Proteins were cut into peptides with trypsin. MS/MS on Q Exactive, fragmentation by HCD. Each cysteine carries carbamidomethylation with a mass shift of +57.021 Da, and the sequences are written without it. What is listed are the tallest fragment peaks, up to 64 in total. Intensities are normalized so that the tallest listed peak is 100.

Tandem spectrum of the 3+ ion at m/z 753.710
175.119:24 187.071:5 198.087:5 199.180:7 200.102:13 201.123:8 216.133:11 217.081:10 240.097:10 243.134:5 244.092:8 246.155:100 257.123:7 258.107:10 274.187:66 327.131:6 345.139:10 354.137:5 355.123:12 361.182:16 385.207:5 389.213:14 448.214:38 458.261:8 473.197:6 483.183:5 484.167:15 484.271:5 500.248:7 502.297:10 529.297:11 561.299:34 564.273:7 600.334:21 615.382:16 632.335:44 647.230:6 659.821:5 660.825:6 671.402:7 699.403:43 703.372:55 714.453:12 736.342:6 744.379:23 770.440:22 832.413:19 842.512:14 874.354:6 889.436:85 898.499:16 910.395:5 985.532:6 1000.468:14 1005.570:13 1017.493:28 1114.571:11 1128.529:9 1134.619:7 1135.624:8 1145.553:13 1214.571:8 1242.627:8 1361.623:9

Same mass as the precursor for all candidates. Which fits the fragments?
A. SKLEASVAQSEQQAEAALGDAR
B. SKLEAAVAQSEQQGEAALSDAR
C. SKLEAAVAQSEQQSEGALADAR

SKLEAAVAQSEQQGEAALSDAR (B).

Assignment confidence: 0.99
Ions assigned: y1 at 175.119 | int GE at 187.071 | int AQ at 200.102 | int LS at 201.123 | b2 at 216.133 | int SE at 217.081 | int EQ-H2O at 240.097 | int LE at 243.134 | y2 at 246.155 | int QQ at 257.123 | int EQ at 258.107 | int QSE-H2O at 327.131 | int QSE at 345.139 | y3 at 361.182 | int LEAA at 385.207 | y4 at 448.214 | b4 at 458.261 | int QSEQ at 473.197 | y10-H2O++ at 500.248 | b5 at 529.297 | y5 at 561.299 | y11-H2O++ at 564.273 | b6 at 600.334 | y6 at 632.335 | b7 at 699.403 | y7 at 703.372 | y14-H2O++ at 736.342 | b8 at 770.440 | y8 at 832.413 | y9 at 889.436 | b9 at 898.499 | b10 at 985.532 | y10-NH3 at 1000.468 | y10 at 1017.493 | b11 at 1114.571 | y11-NH3 at 1128.529 | y11 at 1145.553 | b12 at 1242.627 | y13 at 1361.623